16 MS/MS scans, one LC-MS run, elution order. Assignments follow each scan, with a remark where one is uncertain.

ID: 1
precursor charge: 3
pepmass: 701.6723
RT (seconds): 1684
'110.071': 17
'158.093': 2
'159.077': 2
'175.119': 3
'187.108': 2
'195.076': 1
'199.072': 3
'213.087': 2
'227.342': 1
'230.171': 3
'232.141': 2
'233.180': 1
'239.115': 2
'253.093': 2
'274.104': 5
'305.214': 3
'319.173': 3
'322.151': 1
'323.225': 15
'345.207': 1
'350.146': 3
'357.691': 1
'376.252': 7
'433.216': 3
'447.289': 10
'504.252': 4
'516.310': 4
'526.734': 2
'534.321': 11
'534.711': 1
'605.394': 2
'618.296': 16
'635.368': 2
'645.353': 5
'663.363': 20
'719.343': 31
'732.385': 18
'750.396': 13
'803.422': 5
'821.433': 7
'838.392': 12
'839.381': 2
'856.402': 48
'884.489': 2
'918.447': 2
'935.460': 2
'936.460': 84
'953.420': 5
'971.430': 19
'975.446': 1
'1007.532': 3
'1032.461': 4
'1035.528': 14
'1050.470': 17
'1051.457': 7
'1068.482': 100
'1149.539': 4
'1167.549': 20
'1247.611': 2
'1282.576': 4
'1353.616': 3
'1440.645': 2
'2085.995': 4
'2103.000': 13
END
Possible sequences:
1) [TMTpro]-AASESADVPDHTNANSGR (99%)
Molecular formula: C78[13C]7H136N26[15N]2O34
Backbone bonds with an ion: 17 of 17
Observed mass: 2101.995 Da
Cleavage: one end was not made by the enzyme
Matched peaks: y1 at 175.119, y2 at 232.141, y3 at 319.173, y4 at 433.216, y5 at 504.252, y6 at 618.296, y7 at 719.343, y8 at 856.402, y9 at 971.430, y10 at 1068.482, y11 at 1167.549, y12 at 1282.576, y13 at 1353.616, y14 at 1440.645, b1 at 376.252, b2 at 447.289, b3 at 534.321, b4 at 663.363, b5 at 750.396, b6 at 821.433, b7 at 936.460, b8 at 1035.528, b10 at 1247.611, y1-17 at 158.093, y8-18 at 838.392, y8-17 at 839.381, y9-18 at 953.420, y10-18 at 1050.470, y10-17 at 1051.457, y11-18 at 1149.539, b3-18 at 516.310, b4-18 at 645.353, b5-18 at 732.385, b6-18 at 803.422, b7-18 at 918.447, a4 at 635.368, a8 at 1007.532, precursor at 2103.000, int AS at 159.077, int PD at 213.087, int HT at 239.115, int DH at 253.093, int SAD at 274.104, int PDH at 350.146, H immonium at 110.071, whole tag at 305.214

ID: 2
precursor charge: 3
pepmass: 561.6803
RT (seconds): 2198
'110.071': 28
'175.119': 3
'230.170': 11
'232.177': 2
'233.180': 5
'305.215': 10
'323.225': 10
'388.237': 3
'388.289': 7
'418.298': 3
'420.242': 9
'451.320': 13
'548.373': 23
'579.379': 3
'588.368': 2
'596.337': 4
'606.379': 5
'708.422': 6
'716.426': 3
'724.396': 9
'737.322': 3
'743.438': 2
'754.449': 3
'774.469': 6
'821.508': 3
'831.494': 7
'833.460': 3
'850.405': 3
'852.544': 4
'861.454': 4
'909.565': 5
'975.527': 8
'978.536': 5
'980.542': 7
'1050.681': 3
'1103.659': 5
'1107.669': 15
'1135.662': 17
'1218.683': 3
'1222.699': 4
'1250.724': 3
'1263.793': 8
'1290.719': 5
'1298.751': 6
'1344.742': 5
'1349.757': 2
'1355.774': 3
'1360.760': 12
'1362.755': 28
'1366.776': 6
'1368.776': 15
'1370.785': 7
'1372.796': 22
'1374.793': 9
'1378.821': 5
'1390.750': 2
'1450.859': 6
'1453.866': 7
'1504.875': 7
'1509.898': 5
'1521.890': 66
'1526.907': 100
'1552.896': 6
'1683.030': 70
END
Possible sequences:
1) [TMTpro]-DK[TMTpro]GPEPK[TMTpro] (70%)
Observed mass: 1682.019 Da
Matched peaks: y1 at 451.320, y2 at 548.373, y4 at 774.469, y5 at 831.494, y6 at 1263.793, b1 at 420.242, b2 at 852.544, b3 at 909.565, b5 at 1135.662, a5 at 1107.669, precursor at 1683.030, whole tag at 305.215

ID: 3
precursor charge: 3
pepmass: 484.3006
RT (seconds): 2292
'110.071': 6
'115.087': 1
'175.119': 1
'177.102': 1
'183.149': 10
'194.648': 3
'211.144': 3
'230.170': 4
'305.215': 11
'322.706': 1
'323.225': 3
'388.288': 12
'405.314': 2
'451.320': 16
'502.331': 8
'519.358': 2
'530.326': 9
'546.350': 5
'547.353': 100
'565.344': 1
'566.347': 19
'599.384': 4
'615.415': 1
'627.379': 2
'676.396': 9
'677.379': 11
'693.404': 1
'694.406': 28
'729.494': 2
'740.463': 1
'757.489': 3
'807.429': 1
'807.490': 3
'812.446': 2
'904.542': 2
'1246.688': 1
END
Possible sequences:
1) K[TMTpro]NPLQDK[TMTpro] (65%)
2) [TMTpro]-KNPLQDK[TMTpro] (25%)
Observed mass: 1449.880 Da
Matched peaks (top candidate): y1 at 451.320, y2 at 566.347, y3 at 694.406, y4 at 807.490, y5 at 904.542, b2 at 547.353, b3^2+ at 322.706, b4 at 757.489, y3-18 at 676.396, y3-17 at 677.379, b2-17 at 530.326, b3-17 at 627.379, b4-17 at 740.463, a1 at 405.314, a2 at 519.358, a4 at 729.494, int PL-28 at 183.149, int PL at 211.144, whole tag at 305.215

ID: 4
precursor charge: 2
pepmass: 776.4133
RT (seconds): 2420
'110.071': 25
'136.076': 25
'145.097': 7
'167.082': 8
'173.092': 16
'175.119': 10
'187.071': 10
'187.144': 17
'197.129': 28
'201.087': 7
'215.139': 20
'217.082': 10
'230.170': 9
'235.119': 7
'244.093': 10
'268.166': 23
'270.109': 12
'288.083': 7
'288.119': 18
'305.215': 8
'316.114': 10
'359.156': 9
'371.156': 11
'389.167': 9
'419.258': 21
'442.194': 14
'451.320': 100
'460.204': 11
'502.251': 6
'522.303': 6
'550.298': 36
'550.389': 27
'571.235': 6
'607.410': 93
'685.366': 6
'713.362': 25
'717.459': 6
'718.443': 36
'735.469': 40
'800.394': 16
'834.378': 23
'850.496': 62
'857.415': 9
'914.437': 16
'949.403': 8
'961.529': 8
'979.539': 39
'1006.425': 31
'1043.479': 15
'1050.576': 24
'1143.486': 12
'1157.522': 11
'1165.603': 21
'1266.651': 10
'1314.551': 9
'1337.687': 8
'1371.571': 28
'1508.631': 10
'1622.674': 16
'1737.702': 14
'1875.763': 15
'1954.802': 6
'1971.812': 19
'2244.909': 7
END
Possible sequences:
1) ITATDAEDQGVK[TMTpro] (99%)
Molecular formula: C59[13C]7H111N15[15N]2O25
Backbone bonds with an ion: 10 of 11
Observed mass: 1550.812 Da
Matched peaks: y1 at 451.320, y2 at 550.389, y3 at 607.410, y4 at 735.469, y5 at 850.496, y6 at 979.539, y7 at 1050.576, y8 at 1165.603, y9 at 1266.651, y10 at 1337.687, b2 at 215.139, b5 at 502.251, y4-18 at 717.459, y4-17 at 718.443, y6-18 at 961.529, b2-18 at 197.129, b3-18 at 268.166, a2 at 187.144, int TA-28 at 145.097, int TA at 173.092, int DA at 187.071, int AE at 201.087, int TD at 217.082, int DQ at 244.093, int ATD-18 at 270.109, int ATD at 288.119, int DAE at 316.114, int ATDA at 359.156, int TATD at 389.167, whole tag at 305.215

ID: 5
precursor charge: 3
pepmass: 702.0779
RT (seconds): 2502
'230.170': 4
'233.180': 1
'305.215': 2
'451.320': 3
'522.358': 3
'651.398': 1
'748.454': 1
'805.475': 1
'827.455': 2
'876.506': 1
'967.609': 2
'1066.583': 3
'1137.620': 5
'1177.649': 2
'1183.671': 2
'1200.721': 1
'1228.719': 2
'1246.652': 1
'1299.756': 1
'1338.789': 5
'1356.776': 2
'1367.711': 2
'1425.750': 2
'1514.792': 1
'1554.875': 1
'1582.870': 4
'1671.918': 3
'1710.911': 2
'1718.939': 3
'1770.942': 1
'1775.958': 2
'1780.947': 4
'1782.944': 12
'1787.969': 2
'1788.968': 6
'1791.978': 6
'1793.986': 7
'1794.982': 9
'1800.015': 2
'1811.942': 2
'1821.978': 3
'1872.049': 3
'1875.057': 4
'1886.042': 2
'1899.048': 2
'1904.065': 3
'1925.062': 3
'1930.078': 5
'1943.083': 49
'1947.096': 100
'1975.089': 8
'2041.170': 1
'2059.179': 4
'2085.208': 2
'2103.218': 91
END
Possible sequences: unassigned
Observed mass: 2103.212 Da

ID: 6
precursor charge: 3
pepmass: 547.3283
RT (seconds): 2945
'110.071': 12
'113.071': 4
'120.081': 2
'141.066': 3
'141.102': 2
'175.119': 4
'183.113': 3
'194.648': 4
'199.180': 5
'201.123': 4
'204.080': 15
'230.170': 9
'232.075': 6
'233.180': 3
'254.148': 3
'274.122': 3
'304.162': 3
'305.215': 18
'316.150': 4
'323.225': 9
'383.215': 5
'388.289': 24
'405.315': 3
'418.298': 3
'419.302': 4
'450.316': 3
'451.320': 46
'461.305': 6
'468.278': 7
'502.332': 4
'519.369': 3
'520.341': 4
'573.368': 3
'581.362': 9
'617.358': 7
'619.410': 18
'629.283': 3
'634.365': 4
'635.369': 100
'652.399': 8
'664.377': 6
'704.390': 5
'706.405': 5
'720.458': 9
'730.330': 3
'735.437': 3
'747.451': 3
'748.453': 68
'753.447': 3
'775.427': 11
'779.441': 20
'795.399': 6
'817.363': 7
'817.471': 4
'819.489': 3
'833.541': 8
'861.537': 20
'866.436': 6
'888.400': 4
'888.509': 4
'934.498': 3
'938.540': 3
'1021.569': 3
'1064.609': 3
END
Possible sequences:
1) K[TMTpro]SDLIC[Carbamidomethyl]APK[TMTpro] (90%)
Molecular formula: C60[13C]14H128N14[15N]4O20S
Backbone bonds with an ion: 6 of 8
Observed mass: 1638.963 Da
Matched peaks: y1 at 451.320, y3 at 619.410, y4 at 779.441, b2 at 520.341, b3 at 635.369, b4 at 748.453, b5 at 861.537, b6 at 1021.569, b2-18 at 502.332, b3-18 at 617.358, a1 at 405.315, a4 at 720.458, a5 at 833.541, int C[Carbamidomethyl]A-28 at 204.080, int C[Carbamidomethyl]A at 232.075, int IC[Carbamidomethyl] at 274.122, int SDL at 316.150, whole tag at 305.215

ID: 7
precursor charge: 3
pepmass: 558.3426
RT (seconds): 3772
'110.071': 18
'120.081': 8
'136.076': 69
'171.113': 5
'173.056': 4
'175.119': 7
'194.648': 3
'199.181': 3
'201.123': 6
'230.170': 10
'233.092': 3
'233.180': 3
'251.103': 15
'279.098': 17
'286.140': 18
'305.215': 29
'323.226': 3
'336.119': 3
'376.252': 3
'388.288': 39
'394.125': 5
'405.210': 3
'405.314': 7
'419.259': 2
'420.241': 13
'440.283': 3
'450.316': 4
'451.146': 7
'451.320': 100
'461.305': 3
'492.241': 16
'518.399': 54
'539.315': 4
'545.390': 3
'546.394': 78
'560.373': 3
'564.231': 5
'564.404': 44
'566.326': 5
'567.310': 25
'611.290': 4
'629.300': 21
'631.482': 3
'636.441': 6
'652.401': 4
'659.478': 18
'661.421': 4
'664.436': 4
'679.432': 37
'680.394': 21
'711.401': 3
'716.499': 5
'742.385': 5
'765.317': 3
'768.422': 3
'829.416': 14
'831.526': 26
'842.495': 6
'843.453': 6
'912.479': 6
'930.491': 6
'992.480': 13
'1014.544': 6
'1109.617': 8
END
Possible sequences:
1) K[TMTpro]ILGDYDIK[TMTpro] (95%)
Molecular formula: C65[13C]14H131N13[15N]4O21
Backbone bonds with an ion: 7 of 8
Observed mass: 1672.006 Da
Matched peaks: y1 at 451.320, y2 at 564.404, y3 at 679.432, y4 at 842.495, y6 at 1014.544, b2 at 546.394, b3 at 659.478, b4 at 716.499, b5 at 831.526, b7 at 1109.617, y3-18 at 661.421, a1 at 405.314, a2 at 518.399, a3 at 631.482, int LG at 171.113, int GD at 173.056, int DY-28 at 251.103, int DY at 279.098, int LGD at 286.140, int GDY at 336.119, int DYD at 394.125, int GDYD at 451.146, Y immonium at 136.076, whole tag at 305.215

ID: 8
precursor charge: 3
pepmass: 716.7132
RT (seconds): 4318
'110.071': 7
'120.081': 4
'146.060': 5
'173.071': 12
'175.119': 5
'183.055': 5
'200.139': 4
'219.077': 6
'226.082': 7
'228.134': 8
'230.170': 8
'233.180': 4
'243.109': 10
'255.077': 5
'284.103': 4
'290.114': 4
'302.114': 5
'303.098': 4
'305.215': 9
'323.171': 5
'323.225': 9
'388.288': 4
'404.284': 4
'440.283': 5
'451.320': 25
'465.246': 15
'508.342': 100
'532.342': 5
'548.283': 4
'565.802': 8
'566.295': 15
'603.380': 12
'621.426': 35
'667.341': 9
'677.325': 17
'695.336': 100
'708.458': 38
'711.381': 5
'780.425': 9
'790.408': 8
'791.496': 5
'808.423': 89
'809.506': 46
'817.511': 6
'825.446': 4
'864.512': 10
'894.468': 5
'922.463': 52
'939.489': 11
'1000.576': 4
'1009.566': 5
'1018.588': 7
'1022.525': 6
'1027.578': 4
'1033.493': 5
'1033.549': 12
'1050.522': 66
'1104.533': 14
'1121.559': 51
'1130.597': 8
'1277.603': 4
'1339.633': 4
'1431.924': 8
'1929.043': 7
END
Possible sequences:
1) [TMTpro]-C[Carbamidomethyl]TELNQAW[Dioxidation]TSLGK[TMTpro] (90%)
Molecular formula: C80[13C]14H152N20[15N]4O30S
Backbone bonds with an ion: 12 of 12
Observed mass: 2147.118 Da
Matched peaks: y1 at 451.320, y2 at 508.342, y3 at 621.426, y4 at 708.458, y5 at 809.506, y6 at 1027.578, b1 at 465.246, b2 at 566.295, b3 at 695.336, b4 at 808.423, b5 at 922.463, b6 at 1050.522, b7 at 1121.559, b8 at 1339.633, y5-18 at 791.496, y6-18 at 1009.566, b2-18 at 548.283, b3-18 at 677.325, b4-18 at 790.408, b6-17 at 1033.493, b7-17 at 1104.533, a3 at 667.341, a4 at 780.425, a5 at 894.468, a6 at 1022.525, int LN-28 at 200.139, int LN at 228.134, int NQ at 243.109, int AW[Dioxidation] at 290.114, whole tag at 305.215

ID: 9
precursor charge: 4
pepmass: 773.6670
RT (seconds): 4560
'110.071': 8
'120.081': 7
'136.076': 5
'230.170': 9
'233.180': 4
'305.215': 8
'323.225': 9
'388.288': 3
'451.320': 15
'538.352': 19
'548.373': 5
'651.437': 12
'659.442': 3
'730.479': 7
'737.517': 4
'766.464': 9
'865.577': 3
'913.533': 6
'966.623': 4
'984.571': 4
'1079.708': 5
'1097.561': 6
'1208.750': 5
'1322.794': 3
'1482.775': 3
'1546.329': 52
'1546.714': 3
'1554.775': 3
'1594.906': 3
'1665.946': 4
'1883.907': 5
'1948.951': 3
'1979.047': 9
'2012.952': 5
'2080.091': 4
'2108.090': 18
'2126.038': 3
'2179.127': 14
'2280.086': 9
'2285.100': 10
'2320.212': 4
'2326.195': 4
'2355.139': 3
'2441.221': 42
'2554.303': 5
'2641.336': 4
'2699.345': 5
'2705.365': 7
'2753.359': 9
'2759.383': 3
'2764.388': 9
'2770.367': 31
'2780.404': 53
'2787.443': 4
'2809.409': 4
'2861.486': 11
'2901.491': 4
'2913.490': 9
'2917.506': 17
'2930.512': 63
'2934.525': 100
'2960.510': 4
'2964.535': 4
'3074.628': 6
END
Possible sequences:
1) [TMTpro]-K[TMTpro]QTIENSQGAYQEAFDISK[TMTpro] plus a sodium ion in place of a proton (+21.982 Da), site not determined (90%)
Observed mass: 3090.639 Da
Matched peaks: y1 at 451.320, y2 at 538.352, y3 at 651.437, y4 at 766.464, y5 at 913.533, y6 at 984.571, y11 at 1554.775, y14 at 1883.907, y15 at 2012.952, y16 at 2126.038, y18 at 2355.139, b1 at 737.517, b2 at 865.577, b3 at 966.623, b4 at 1079.708, b5 at 1208.750, b6 at 1322.794, b9 at 1594.906, b10 at 1665.946, b13 at 2108.090, b14 at 2179.127, b15 at 2326.195, b16 at 2441.221, b17 at 2554.303, b18 at 2641.336, a13 at 2080.091, precursor^2+ at 1546.329, F immonium at 120.081, Y immonium at 136.076, whole tag at 305.215

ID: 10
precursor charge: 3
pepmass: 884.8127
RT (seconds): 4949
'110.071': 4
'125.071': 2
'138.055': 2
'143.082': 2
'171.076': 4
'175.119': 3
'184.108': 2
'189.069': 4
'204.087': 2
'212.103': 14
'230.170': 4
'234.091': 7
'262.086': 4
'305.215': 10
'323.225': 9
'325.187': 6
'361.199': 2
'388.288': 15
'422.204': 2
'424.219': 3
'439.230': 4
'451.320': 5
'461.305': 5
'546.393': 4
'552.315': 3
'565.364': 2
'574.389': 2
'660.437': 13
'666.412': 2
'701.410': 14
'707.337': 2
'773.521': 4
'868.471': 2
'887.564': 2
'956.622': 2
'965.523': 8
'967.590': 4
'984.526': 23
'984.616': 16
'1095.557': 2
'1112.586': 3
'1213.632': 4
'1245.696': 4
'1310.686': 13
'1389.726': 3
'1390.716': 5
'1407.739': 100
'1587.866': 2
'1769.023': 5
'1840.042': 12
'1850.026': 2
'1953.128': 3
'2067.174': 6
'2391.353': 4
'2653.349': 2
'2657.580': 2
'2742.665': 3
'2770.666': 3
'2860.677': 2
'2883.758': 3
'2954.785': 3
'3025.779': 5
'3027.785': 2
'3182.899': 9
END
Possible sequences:
1) C[Carbamidomethyl]TPNINLK[TMTpro]PPTQPADQLVWR (99%)
Molecular formula: C112[13C]7H191N31[15N]2O33S
Backbone bonds with an ion: 12 of 19
Observed mass: 2651.416 Da
Matched peaks: y1 at 175.119, y2 at 361.199, y5 at 701.410, y8 at 984.526, y9 at 1112.586, y10 at 1213.632, y11 at 1310.686, y12 at 1407.739, y13 at 1840.042, y14 at 1953.128, y15 at 2067.174, y18 at 2391.353, b2 at 262.086, b8 at 1245.696, y9-17 at 1095.557, y12-18 at 1389.726, y12-17 at 1390.716, a2 at 234.091, int PN-28 at 184.108, int PN at 212.103, int PNI at 325.187, int PPTQ at 424.219, int PNIN at 439.230, int LK[TMTpro] at 546.393, int PNINL at 552.315, int NLK[TMTpro] at 660.437, int INLK[TMTpro] at 773.521, int PNINLK[TMTpro] at 984.616, whole tag at 305.215

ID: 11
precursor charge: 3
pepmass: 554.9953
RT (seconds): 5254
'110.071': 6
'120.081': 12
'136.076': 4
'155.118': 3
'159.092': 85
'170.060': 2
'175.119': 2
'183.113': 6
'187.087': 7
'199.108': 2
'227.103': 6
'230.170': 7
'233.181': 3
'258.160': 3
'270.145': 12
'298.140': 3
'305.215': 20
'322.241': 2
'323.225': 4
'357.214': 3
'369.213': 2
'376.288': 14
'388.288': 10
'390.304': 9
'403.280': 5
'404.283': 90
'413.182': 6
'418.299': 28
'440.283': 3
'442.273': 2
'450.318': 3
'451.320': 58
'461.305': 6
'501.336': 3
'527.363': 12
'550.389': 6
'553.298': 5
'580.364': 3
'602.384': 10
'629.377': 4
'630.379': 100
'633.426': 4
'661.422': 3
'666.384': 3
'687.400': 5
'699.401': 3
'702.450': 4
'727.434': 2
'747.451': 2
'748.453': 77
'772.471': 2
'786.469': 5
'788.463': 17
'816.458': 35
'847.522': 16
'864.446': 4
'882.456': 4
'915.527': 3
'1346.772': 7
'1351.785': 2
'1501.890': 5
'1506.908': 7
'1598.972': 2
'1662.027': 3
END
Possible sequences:
1) [TMTpro]-VPEWVDT[Dehydrated]VK[TMTpro] (85%)
Molecular formula: C66[13C]14H125N13[15N]4O20
Backbone bonds with an ion: 8 of 8
Observed mass: 1661.964 Da
Matched peaks: y1 at 451.320, y2 at 550.389, y3 at 633.426, y4 at 748.453, y5 at 847.522, b1 at 404.283, b2 at 501.336, b3 at 630.379, b4 at 816.458, b5 at 915.527, a1 at 376.288, a3 at 602.384, a4 at 788.463, int T[Dehydrated]V-28 at 155.118, int T[Dehydrated]V at 183.113, int PE-28 at 199.108, int PE at 227.103, int VDT[Dehydrated] at 298.140, int PEW at 413.182, W immonium at 159.092, whole tag at 305.215

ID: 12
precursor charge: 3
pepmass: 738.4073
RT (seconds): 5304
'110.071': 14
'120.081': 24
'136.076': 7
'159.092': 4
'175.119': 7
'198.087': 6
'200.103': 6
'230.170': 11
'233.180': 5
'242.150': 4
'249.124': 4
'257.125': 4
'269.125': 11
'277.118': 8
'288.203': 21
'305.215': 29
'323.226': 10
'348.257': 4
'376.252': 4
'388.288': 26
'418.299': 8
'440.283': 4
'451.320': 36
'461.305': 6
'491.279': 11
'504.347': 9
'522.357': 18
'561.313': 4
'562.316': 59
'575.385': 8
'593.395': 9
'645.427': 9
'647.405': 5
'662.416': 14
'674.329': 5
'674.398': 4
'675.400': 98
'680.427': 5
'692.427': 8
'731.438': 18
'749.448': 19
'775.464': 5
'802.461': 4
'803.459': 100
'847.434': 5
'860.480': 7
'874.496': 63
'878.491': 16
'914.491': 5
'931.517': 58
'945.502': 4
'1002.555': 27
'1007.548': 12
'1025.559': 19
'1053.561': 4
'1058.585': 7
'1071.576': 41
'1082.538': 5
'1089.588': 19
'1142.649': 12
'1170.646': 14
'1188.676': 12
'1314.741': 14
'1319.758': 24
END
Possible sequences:
1) [TMTpro]-ADALQAGASVFES[Dehydrated]SAAK[TMTpro] (45%)
2) [TMTpro]-ADALQAGASVFESS[Dehydrated]AAK[TMTpro] (40%)
Observed mass: 2212.200 Da
Matched peaks (top candidate): y1 at 451.320, y2 at 522.357, y3 at 593.395, y4 at 680.427, y5 at 749.448, y6 at 878.491, y7 at 1025.559, b1 at 376.252, b2 at 491.279, b3 at 562.316, b4 at 675.400, b5 at 803.459, b6 at 874.496, b7 at 931.517, b8 at 1002.555, b9 at 1089.588, y2-18 at 504.347, y3-18 at 575.385, y4-18 at 662.416, y5-18 at 731.438, y6-18 at 860.480, y7-18 at 1007.548, b7-17 at 914.491, b9-18 at 1071.576, b10-18 at 1170.646, a1 at 348.257, a4 at 647.405, a5 at 775.464, int QA at 200.103, int LQ at 242.150, int FE-28 at 249.124, int QAG at 257.125, int FE at 277.118, F immonium at 120.081, whole tag at 305.215

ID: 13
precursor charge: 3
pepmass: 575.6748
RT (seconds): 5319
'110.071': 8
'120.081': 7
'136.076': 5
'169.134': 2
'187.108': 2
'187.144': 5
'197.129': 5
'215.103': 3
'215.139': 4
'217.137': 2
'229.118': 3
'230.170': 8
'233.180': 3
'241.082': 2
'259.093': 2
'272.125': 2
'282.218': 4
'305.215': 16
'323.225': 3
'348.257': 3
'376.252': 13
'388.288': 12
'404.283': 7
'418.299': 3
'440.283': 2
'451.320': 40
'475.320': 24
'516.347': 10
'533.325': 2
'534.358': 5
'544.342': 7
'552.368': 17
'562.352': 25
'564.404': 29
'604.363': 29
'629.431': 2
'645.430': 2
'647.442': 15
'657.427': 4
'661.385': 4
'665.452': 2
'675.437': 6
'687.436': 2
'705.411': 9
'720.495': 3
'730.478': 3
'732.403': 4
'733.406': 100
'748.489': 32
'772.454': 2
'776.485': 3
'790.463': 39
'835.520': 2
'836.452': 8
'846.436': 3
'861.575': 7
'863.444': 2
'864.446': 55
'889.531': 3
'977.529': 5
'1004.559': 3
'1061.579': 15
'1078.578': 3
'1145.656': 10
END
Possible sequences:
1) [TMTpro]-AVEEMITIT[Dehydrated]K[TMTpro] (80%)
Observed mass: 1724.003 Da
Matched peaks: y1 at 451.320, y2 at 534.358, y3 at 647.442, y4 at 748.489, y5 at 861.575, b1 at 376.252, b2 at 475.320, b3 at 604.363, b4 at 733.406, b5 at 864.446, b6 at 977.529, b7 at 1078.578, y2-18 at 516.347, y3-18 at 629.431, y4-18 at 730.478, b5-18 at 846.436, a1 at 348.257, a4 at 705.411, a5 at 836.452, int IT[Dehydrated]-28 at 169.134, int IT-28 at 187.144, int IT[Dehydrated] at 197.129, int IT at 215.139, int VE at 229.118, int EE-18 at 241.082, int EE at 259.093, whole tag at 305.215

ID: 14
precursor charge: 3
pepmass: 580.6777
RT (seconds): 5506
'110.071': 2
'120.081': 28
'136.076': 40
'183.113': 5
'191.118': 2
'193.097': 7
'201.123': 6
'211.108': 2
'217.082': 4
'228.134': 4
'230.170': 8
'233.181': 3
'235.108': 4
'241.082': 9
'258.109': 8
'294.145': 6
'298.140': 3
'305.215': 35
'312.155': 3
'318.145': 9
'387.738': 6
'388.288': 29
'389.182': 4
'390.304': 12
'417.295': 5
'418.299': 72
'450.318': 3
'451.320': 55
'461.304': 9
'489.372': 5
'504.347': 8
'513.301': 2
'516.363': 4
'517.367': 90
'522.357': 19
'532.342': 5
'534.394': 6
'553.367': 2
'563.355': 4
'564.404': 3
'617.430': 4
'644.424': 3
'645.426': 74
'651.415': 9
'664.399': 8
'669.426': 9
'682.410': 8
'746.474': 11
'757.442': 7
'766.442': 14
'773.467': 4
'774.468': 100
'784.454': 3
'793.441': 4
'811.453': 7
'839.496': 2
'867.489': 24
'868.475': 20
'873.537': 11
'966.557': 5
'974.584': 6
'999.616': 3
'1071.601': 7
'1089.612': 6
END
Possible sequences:
1) [TMTpro]-LVQEVTD[Dehydrated]FAK[TMTpro] (70%)
2) [TMTpro]-LVQEVT[Dehydrated]DFAK[TMTpro] (10%)
Observed mass: 1739.011 Da
Matched peaks (top candidate): y1 at 451.320, y2 at 522.357, y3 at 669.426, y4 at 766.442, y5 at 867.489, y6 at 966.557, b1 at 418.299, b2 at 517.367, b3 at 645.426, b4 at 774.468, b5 at 873.537, b6 at 974.584, b7 at 1071.601, y2-18 at 504.347, y3-18 at 651.415, b4-17 at 757.442, a1 at 390.304, a2 at 489.372, a3 at 617.430, a4 at 746.474, int VT-18 at 183.113, int VT at 201.123, int VQ at 228.134, int QE at 258.109, int VTD[Dehydrated] at 298.140, F immonium at 120.081, whole tag at 305.215

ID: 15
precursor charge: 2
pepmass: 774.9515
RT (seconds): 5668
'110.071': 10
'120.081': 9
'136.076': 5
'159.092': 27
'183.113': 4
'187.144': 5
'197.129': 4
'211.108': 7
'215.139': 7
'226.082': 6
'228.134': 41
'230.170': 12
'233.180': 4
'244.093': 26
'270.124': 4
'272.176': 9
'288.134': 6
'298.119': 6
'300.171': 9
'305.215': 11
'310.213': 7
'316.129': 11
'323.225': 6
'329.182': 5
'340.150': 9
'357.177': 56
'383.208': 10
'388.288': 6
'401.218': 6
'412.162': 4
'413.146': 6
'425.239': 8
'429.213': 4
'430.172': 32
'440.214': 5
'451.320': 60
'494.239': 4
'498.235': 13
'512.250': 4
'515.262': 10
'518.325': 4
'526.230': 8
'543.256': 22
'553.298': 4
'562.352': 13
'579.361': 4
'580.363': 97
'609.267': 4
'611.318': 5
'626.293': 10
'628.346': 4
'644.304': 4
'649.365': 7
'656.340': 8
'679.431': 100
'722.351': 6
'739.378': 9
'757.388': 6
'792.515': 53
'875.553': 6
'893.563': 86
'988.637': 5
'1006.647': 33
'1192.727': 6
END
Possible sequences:
1) INEWLTLVEK[TMTpro] (99%)
Molecular formula: C66[13C]7H118N14[15N]2O20
Backbone bonds with an ion: 8 of 9
Observed mass: 1547.888 Da
Matched peaks: y1 at 451.320, y2 at 580.363, y3 at 679.431, y4 at 792.515, y5 at 893.563, y6 at 1006.647, y7 at 1192.727, b2 at 228.134, b3 at 357.177, b4 at 543.256, b5 at 656.340, b6 at 757.388, y2-18 at 562.352, y5-18 at 875.553, y6-18 at 988.637, b2-17 at 211.108, b3-17 at 340.150, b4-17 at 526.230, b6-18 at 739.378, a3 at 329.182, a4 at 515.262, a5 at 628.346, int LT-28 at 187.144, int LT-18 at 197.129, int LT at 215.139, int NE-18 at 226.082, int NE at 244.093, int WL-28 at 272.176, int EW-28 at 288.134, int EW-18 at 298.119, int WL at 300.171, int EW at 316.129, int WLT-18 at 383.208, int WLT at 401.218, int NEW-18 at 412.162, int EWL at 429.213, int NEW at 430.172, W immonium at 159.092, whole tag at 305.215

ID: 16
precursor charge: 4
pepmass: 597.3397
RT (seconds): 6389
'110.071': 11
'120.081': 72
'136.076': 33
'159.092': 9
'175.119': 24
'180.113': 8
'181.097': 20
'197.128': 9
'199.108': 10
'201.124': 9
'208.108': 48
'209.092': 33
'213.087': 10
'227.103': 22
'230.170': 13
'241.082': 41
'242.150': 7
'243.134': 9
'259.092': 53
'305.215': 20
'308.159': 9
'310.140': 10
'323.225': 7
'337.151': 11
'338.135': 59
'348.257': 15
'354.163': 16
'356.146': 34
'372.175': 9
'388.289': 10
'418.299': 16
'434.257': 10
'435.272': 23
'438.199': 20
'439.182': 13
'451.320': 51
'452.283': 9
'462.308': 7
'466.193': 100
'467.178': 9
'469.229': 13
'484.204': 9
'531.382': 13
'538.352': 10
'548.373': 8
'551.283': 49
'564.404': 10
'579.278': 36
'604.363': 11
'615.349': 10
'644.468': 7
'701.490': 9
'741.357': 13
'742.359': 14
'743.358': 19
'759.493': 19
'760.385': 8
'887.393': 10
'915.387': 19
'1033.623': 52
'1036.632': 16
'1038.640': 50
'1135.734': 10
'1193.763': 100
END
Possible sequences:
1) [TMTpro]-ILLGLNFYGMDYAASK[TMTpro] isolated at M+2 (30%)
Observed mass: 2385.330 Da (M+2 peak)
Matched peaks: y1 at 451.320, y2 at 538.352, b1 at 418.299, b2 at 531.382, b3 at 644.468, b4 at 701.490, F immonium at 120.081, Y immonium at 136.076, whole tag at 305.215

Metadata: This sample is of Rattus norvegicus origin. Sample conditions: material: hippocampus; time: young adult (8 weeks old at start); tmt mix: ethanol gavage and water gavage rats; fraction: 4. Digestion enzyme: trypsin. Data acquired on Q Exactive HF.